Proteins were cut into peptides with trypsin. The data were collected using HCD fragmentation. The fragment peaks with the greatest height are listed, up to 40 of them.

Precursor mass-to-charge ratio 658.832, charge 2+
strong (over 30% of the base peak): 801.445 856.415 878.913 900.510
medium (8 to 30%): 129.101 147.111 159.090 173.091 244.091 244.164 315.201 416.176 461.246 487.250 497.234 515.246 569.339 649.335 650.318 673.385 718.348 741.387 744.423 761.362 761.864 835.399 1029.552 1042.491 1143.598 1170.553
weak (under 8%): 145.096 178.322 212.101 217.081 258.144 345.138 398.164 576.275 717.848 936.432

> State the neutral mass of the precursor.
Multiplying (m/z − 1.00728) by 2 gives a neutral mass of 1315.649 Da.

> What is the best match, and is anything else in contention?
AREIVGDDWQK
Reliability: 0.99

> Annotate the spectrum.
856.415 b8 | 1042.491 b9 | 1170.553 b10 | 129.101 y1-18 | 741.387 b7 | 147.111 y1 | 650.318 precursor-17^2+ | 159.090 Imm-W | 461.246 y3 | 569.339 b5 | 258.144 y2-17 | 576.275 y4
Probable co-eluting peptide: ATGGEVGASSALAPK, charge 2, m/z 658.34; its peaks: 173.091 b2 | 244.164 y2 | 315.201 y3 | 416.176 b5 | 515.246 b6 | 673.385 y7 | 744.423 y8 | 801.445 y9 | 900.510 y10 | 1029.552 y11 | 1143.598 y13